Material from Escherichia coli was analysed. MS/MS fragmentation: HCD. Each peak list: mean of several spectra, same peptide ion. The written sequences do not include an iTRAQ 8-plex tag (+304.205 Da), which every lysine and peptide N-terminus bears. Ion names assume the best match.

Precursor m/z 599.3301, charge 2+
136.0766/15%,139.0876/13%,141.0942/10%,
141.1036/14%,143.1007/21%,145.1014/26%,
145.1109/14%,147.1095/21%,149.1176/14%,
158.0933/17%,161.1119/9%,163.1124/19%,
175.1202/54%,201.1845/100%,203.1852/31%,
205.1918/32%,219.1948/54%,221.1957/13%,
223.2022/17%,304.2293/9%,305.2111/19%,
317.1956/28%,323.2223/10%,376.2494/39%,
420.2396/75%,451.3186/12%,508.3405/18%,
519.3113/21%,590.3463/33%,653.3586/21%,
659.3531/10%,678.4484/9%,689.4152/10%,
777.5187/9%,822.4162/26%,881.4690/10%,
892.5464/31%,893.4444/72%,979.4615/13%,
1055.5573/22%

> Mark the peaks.
175.12 = y1 +R; 317.20 = y3 +AA; 659.35 = y6 +NVE; 822.42 = y7 +Y; 376.25 = b1 +A; 653.36 = b3 +YN; 881.47 = b5 +VE; 158.09 = y1-17; 136.08 = Y immonium; 305.21 = whole tag

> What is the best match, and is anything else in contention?
1) AYNVEAAR [0.99]

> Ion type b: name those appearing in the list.
b1, b3 and b5.

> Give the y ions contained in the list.
y1, y3, y6 and y7.

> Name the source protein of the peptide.
DNA-directed RNA polymerase subunit alpha (rpoA, P0A7Z4), residues 184 to 191.

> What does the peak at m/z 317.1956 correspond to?
At m/z 317.1956: y3, corresponding to the last 3 residues (AAR), charge 1+.